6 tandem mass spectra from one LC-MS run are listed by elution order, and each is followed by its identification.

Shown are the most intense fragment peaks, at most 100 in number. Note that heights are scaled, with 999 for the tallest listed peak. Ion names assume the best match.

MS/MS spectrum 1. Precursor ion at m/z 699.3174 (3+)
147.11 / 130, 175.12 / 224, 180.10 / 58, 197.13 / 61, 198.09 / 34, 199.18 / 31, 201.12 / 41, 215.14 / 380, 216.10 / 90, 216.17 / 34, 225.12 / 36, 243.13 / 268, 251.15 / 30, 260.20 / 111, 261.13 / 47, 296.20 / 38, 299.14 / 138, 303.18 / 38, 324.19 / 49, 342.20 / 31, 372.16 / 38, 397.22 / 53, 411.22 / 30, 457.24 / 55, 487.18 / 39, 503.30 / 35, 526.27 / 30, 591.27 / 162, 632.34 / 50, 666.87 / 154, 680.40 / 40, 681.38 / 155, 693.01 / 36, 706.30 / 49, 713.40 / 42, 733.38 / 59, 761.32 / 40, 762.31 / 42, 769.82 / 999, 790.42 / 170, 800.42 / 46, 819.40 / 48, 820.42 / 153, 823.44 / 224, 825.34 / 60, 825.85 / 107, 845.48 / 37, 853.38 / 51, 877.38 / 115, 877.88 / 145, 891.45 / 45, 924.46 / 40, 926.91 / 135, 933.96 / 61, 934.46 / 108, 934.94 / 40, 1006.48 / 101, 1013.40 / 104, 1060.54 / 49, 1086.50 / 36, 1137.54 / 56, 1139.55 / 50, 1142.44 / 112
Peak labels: 175.12 is y1, 303.18 is y2, 591.27 is y4, 706.30 is y5, 853.38 is y6, 1013.40 is y7, 1142.44 is y8, 769.82 is y12²⁺, 877.38 is y14²⁺, 926.91 is y15²⁺, 243.13 is b2, 342.20 is b3, 761.32 is y12-NH3²⁺, 825.34 is y13-NH3²⁺, 225.12 is b2-H2O, 324.19 is b3-H2O, 411.22 is b4-H2O, 215.14 is a2, 198.09 is internal SQ-H2O, 216.10 is internal SQ, 397.22 is internal PGNK, 526.27 is internal PGNKE, 825.85 is y13-NH3²⁺ 13C, 877.88 is y14²⁺ 13C
Proposed peptides:
#1 ELVSQPGNKEC[Carbamidomethyl]FDC[Carbamidomethyl]QQR isolated at M+1 99%
Mods: carbamidomethylation on C11 and carbamidomethylation on C14; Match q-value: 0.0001; Protein match: Arf-GAP domain-containing protein (100119775, A0A7M7H686); Measured neutral mass: 2094.930 Da (M+1 peak)

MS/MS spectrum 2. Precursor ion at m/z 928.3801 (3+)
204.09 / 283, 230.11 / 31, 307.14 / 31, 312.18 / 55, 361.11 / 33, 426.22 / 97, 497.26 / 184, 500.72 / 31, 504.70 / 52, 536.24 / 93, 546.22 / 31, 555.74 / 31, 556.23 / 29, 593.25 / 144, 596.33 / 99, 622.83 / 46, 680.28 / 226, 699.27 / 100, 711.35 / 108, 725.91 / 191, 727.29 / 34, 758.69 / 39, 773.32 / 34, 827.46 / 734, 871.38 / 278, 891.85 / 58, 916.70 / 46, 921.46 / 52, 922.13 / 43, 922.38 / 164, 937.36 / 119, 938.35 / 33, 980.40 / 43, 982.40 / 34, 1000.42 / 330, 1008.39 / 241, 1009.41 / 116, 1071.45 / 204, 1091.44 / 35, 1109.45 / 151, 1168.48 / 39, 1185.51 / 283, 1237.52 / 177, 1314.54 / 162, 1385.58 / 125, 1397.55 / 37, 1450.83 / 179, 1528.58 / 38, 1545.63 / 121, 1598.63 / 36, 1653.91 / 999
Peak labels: 312.18 is y2, 426.22 is y3, 497.26 is y4, 596.33 is y5, 711.35 is y6, 871.38 is y7, 1000.42 is y8, 500.72 is y8²⁺, 1071.45 is y9, 536.24 is y9²⁺, 1185.51 is y10, 1314.54 is y11, 1385.58 is y12, 1545.63 is y13, 773.32 is y13²⁺, 593.25 is b4, 680.28 is b5, 937.36 is b7, 1008.39 is b8, 504.70 is b8²⁺, 1109.45 is b9, 1237.52 is b10, 1397.55 is b11, 699.27 is b11²⁺, 891.85 is b15²⁺, 982.40 is y8-H2O, 1168.48 is y10-NH3, 1528.58 is y13-NH3, 1091.44 is b9-H2O, 546.22 is b9-H2O²⁺, 980.40 is a8, 922.38 is p-NH3³⁺, 230.11 is internal TQ
Proposed peptides:
#1 FRC[Carbamidomethyl]ESPC[Carbamidomethyl]ATQC[Carbamidomethyl]AENAEC[Carbamidomethyl]DVANHR isolated at M+1 99%
Mods: carbamidomethylation on C3, carbamidomethylation on C7, carbamidomethylation on C11 and carbamidomethylation on C17; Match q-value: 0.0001; Measured neutral mass: 2782.118 Da (M+1 peak)

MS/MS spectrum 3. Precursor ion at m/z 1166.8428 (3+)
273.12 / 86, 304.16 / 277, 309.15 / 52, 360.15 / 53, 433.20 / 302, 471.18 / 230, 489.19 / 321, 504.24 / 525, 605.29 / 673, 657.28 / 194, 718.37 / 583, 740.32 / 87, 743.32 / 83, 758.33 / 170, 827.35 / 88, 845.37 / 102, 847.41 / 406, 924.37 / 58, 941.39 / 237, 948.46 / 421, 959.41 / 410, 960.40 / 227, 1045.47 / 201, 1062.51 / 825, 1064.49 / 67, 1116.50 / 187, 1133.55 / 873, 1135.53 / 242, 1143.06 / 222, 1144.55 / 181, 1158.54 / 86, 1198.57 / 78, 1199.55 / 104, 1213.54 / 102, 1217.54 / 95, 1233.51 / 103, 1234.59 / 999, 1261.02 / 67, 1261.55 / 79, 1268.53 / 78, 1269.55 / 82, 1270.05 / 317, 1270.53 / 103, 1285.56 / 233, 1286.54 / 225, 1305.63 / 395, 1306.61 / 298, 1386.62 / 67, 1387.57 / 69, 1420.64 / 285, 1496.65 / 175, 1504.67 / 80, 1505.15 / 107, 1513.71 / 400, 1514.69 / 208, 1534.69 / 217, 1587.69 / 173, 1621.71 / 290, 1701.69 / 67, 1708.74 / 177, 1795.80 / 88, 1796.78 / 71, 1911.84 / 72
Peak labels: 304.16 is y2, 433.20 is y3, 504.24 is y4, 605.29 is y5, 718.37 is y6, 847.41 is y7, 948.46 is y8, 1062.51 is y9, 1133.55 is y10, 1234.59 is y11, 1305.63 is y12, 1420.64 is y13, 1534.69 is y14, 1621.71 is y15, 1708.74 is y16, 1795.80 is y17, 1269.55 is y24²⁺, 1504.67 is y29²⁺, 273.12 is b3, 360.15 is b4, 489.19 is b5, 657.28 is b7, 758.33 is b8, 845.37 is b9, 959.41 is b10, 1285.56 is b13, 1386.62 is b14, 1701.69 is b17, 1045.47 is y9-NH3, 1116.50 is y10-NH3, 471.18 is b5-H2O, 740.32 is b8-H2O, 827.35 is b9-H2O, 941.39 is b10-H2O, 1268.53 is b13-NH3, 1270.05 is y24²⁺ 13C
Proposed peptides:
#1 SQGSEPATSNPTQTAEDSSSNDATANTELTAEER isolated at M+2 90%
#2 SQGSEPATSNPTQ[Deamidated]TAEDSSSNDATANTELTAEER isolated at M+1 10%
The extra dalton could be deamidation or an isotope peak.
Mods: none; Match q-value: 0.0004; Measured neutral mass: 3497.507 Da (M+2 peak)

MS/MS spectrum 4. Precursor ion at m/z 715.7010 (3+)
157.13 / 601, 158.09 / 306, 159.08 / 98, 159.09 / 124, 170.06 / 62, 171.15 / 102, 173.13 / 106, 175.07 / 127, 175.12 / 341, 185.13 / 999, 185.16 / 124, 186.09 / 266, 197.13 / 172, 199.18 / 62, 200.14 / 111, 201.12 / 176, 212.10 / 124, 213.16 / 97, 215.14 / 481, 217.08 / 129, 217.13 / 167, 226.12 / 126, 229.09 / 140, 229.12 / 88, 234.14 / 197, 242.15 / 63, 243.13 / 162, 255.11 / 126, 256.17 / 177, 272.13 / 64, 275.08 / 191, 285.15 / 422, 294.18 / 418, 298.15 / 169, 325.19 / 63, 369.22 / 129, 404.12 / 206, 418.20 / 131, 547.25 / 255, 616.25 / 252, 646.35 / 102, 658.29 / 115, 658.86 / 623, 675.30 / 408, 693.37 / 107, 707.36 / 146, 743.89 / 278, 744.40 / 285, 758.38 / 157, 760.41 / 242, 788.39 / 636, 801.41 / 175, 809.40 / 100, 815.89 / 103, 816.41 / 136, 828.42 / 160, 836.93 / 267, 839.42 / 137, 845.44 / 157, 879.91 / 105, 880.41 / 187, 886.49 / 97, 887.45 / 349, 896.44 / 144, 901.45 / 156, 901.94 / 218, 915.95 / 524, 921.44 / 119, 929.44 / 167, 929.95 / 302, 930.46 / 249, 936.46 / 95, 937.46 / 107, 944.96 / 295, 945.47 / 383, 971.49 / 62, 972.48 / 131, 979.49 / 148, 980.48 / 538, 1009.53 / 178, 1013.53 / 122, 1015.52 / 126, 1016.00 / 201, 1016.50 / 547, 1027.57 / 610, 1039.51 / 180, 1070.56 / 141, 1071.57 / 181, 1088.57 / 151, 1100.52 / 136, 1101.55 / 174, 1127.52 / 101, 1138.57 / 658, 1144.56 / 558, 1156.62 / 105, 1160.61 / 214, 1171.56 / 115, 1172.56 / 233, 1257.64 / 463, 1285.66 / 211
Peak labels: 175.12 is y1, 418.20 is y3, 547.25 is y4, 675.30 is y5, 788.39 is y6, 1016.50 is y8, 1144.56 is y9, 693.37 is y11²⁺, 743.89 is y12²⁺, 801.41 is y13²⁺, 836.93 is y14²⁺, 901.45 is y15²⁺, 944.96 is y16²⁺, 980.48 is y17²⁺, 1016.00 is y18²⁺, 185.13 is b2, 256.17 is b3, 887.45 is b9, 1257.64 is b12, 158.09 is y1-NH3, 1127.52 is y9-NH3, 828.42 is y14-NH3²⁺, 936.46 is y16-NH3²⁺, 325.19 is b4-H2O, 157.13 is a2, 744.40 is y12²⁺ 13C, 901.94 is y15²⁺ 13C, 945.47 is y16²⁺ 13C
Proposed peptides:
#1 LAASEADTKLQEVLQENER isolated at M+1 99%
Mods: none; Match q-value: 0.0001; Measured neutral mass: 2144.081 Da (M+1 peak)

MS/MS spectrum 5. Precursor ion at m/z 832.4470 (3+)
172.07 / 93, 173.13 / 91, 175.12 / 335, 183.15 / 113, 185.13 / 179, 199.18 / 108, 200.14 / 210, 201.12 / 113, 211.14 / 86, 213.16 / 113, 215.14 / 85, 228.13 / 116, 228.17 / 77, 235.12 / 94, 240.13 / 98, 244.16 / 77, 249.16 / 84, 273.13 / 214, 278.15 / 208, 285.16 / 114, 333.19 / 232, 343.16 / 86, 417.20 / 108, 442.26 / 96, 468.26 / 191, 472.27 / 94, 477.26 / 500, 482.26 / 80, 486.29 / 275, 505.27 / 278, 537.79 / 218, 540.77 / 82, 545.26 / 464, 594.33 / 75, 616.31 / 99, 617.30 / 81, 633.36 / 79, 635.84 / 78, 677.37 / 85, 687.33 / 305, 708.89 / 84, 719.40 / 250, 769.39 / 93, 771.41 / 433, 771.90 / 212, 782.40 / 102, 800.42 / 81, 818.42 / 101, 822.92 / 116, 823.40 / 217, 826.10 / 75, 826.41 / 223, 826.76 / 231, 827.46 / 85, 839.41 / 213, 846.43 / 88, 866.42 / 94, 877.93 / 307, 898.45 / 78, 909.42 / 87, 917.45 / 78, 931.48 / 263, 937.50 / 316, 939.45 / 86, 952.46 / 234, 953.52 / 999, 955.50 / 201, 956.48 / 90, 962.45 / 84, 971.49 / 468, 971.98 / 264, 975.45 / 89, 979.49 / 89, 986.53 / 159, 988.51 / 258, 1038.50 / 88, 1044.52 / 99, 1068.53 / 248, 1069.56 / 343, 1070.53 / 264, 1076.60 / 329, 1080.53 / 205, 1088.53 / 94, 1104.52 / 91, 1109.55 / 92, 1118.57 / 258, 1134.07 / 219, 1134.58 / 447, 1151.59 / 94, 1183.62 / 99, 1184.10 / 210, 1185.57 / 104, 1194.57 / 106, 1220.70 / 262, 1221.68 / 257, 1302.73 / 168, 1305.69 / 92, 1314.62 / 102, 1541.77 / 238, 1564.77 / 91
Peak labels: 278.15 is y2, 505.27 is y5, 719.40 is y7, 953.52 is y9, 477.26 is y9²⁺, 1068.53 is y10, 782.40 is y14²⁺, 931.48 is y17²⁺, 1069.56 is y19²⁺, 1134.07 is y20²⁺, 1183.62 is y21²⁺, 228.17 is b2, 633.36 is b5, 818.42 is b7, 1151.59 is b10, 1541.77 is b13, 771.41 is b13²⁺, 468.26 is y9-H2O²⁺, 979.49 is y18-NH3²⁺, 211.14 is b2-NH3, 800.42 is b7-H2O, 1134.58 is b10-NH3, 986.53 is b17-H2O²⁺, 826.10 is p-H2O³⁺, 826.41 is p-NH3³⁺, 228.13 is internal IGG
Proposed peptides:
#1 KVEYINALGYFKDPHTIGGIMK isolated at M+1 99%
Mods: none; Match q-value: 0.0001; Measured neutral mass: 2494.319 Da (M+1 peak)

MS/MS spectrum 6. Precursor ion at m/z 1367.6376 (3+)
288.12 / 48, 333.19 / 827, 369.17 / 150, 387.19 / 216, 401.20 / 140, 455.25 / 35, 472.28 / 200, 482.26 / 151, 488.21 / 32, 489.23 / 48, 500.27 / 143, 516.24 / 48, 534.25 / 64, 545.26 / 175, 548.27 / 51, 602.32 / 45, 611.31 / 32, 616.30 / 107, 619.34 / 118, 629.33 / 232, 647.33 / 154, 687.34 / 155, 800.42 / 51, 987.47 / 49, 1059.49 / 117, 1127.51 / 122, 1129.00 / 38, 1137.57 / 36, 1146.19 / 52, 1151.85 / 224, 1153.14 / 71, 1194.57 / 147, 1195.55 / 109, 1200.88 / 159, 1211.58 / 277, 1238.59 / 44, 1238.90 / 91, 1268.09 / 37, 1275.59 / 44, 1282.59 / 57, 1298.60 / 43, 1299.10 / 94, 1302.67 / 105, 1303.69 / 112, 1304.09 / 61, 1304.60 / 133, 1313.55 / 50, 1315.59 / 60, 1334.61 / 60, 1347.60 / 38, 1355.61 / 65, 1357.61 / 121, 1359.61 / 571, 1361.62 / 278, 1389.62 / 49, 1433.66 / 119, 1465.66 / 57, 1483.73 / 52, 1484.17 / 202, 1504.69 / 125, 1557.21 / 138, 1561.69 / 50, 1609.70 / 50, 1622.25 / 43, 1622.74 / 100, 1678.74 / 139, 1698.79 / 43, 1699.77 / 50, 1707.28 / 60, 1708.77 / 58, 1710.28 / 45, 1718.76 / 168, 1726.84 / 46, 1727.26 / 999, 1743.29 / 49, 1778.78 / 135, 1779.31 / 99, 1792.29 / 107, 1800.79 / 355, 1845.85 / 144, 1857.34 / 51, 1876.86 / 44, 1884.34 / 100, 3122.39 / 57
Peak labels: 333.19 is y3, 545.26 is y5, 616.30 is y6, 687.34 is y7, 800.42 is y8, 482.26 is y9²⁺, 1137.57 is y11, 1194.57 is y12, 1357.61 is y13, 1504.69 is y14, 1698.79 is y16, 1845.85 is y17, 1127.51 is y20²⁺, 1211.58 is y22²⁺, 1275.59 is y23²⁺, 1304.09 is y24²⁺, 1389.62 is y26²⁺, 1557.21 is y29²⁺, 1727.26 is y32²⁺, 1800.79 is y33²⁺, 1857.34 is y34²⁺, 387.19 is b4, 500.27 is b5, 647.33 is b6, 987.47 is b9, 1678.74 is b16, 1298.60 is b24²⁺, 1707.28 is b31²⁺, 1884.34 is b35²⁺, 1718.76 is y32-NH3²⁺, 1792.29 is y33-NH3²⁺, 369.17 is b4-H2O, 629.33 is b6-H2O, 1304.60 is b12-H2O, 472.28 is a5, 619.34 is a6, 1361.62 is p-NH3³⁺, 288.12 is internal GTE, 401.20 is internal GTEI, 488.21 is internal FPNE, 1299.10 is b24²⁺ 13C
Proposed peptides:
#1 VGTEIFPNEFTSGNGQPAHRDFGHFYGSSYIAAPDGTR isolated at M+1 99%
Mods: none; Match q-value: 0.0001; Protein match: Beta-ureidopropionase (100114526, A0A7M7G229); Measured neutral mass: 4099.891 Da (M+1 peak)

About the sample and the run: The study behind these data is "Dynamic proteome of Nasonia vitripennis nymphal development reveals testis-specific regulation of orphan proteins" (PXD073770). The sample was taken from Nasonia vitripennis. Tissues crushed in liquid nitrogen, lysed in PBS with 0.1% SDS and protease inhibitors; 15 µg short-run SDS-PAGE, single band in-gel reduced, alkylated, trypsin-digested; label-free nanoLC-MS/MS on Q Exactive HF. Digestion was done with trypsin. Instrument: Q Exactive HF.